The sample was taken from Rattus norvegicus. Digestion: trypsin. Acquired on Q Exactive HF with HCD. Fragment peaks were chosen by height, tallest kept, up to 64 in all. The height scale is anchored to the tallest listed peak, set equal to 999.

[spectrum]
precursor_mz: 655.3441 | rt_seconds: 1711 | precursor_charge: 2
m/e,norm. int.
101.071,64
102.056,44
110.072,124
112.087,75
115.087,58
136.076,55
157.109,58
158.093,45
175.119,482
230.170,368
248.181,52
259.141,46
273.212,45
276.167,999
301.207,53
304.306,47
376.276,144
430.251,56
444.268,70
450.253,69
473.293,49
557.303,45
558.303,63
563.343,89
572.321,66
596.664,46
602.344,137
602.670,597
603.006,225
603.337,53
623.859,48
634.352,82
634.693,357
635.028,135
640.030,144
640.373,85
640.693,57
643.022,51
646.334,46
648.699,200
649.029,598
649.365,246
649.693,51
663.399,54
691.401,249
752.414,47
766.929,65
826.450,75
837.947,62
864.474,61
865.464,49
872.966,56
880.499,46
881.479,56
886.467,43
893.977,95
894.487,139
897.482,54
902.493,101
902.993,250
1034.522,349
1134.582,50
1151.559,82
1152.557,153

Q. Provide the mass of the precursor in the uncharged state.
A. M = (m/z − 1.00728) × 2 = 1308.674 Da.

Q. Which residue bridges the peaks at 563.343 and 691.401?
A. The gap comes to 128.058. The residue that fits is glutamine (Q), residue mass 128.059.

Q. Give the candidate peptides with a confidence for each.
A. [+229.1629]-GYLQPMDTR (0.98)

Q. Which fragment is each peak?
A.
immonium Q 101.071
immonium R-NH3 112.087
immonium Y 136.076
y1-H2O 157.109
y1-NH3 158.093
y1 175.119
whole tag 230.170
y2-NH3 259.141
y2 276.167
b2 450.253
b3 563.343
p-H2O++ 646.334
b4 691.401
b7 1034.522

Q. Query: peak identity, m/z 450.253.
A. Assignment for m/z 450.253: b2, i.e. the first 2 residues (GY), charge 1+.

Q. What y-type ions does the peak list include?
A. y1 and y2.